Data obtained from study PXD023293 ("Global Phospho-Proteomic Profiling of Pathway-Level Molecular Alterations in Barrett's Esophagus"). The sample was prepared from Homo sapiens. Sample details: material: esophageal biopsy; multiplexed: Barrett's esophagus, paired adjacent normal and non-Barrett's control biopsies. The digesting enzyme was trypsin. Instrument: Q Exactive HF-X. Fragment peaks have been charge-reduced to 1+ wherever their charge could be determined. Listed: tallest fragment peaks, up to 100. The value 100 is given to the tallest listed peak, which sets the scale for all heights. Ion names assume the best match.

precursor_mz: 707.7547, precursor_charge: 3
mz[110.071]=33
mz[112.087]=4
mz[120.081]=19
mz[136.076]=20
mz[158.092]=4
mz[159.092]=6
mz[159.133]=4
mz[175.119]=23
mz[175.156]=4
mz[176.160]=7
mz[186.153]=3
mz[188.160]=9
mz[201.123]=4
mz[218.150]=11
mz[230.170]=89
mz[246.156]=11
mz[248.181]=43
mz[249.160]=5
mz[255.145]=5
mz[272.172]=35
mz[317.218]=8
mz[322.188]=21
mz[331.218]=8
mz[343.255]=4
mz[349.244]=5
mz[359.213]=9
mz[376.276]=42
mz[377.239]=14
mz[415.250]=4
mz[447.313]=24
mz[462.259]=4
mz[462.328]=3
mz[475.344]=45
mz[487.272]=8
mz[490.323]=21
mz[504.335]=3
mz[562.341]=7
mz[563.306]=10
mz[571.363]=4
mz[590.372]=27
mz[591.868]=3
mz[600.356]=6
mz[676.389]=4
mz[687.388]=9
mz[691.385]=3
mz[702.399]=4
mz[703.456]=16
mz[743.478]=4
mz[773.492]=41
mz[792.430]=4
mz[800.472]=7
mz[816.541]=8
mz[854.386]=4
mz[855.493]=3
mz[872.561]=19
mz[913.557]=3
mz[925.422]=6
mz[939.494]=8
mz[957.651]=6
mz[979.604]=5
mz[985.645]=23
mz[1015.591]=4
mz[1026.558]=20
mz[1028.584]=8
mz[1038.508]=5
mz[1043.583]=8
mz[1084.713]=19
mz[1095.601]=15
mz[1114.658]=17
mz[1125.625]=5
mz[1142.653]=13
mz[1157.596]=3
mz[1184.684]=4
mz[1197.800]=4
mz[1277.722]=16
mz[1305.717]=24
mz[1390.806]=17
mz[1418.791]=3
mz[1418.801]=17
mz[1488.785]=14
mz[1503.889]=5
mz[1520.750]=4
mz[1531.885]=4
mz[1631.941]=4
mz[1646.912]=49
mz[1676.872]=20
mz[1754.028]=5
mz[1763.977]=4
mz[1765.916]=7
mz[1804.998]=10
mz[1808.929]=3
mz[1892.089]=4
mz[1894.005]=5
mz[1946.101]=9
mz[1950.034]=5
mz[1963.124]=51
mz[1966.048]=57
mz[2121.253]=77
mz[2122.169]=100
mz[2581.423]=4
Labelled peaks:
| m/z | ion |
|---|---|
| 230.170 | intact tag |
| 2121.253 | p |
| 1646.912 | b12 |
| 475.344 | y2 |
| 376.276 | y1 |
| 590.372 | y3 |
| 1305.717 | b9 |
| 490.323 | b2 |
| 136.076 | immonium Y |
| 1026.558 | b7-NH3 |
| 120.081 | immonium F |
| 1114.658 | a8 |
| 1418.801 | b10 |
| 1390.806 | a10 |
| 1277.722 | a9 |
| 703.456 | y4 |
| 377.239 | b1 |
| 1142.653 | b8 |
| 816.541 | y5 |
| 1043.583 | b7 |
| 1125.625 | b8-NH3 |
| 1503.889 | a11 |
| 979.604 | y6 |
| 349.244 | a1 |
| 1015.591 | a7 |
| 743.478 | b4 |
| 1631.941 | y12 |
| 112.087 | immonium R-NH3 |
| 1531.885 | b11 |
| 855.493 | b5-NH3 |
| 462.328 | a2 |
Matches:
#1 [TMT6plex]-FIPRENGVYLIDVK[TMT6plex] | confident
Monoisotopic mass: 2120.2400 Da; Bond coverage: 10 of 13; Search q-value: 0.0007; Protein match: Filamin-A (FLNA, P21333); Location: 2392-2405; Organism: Homo sapiens; Order not shown by the fragments: P3-R4, E5-G7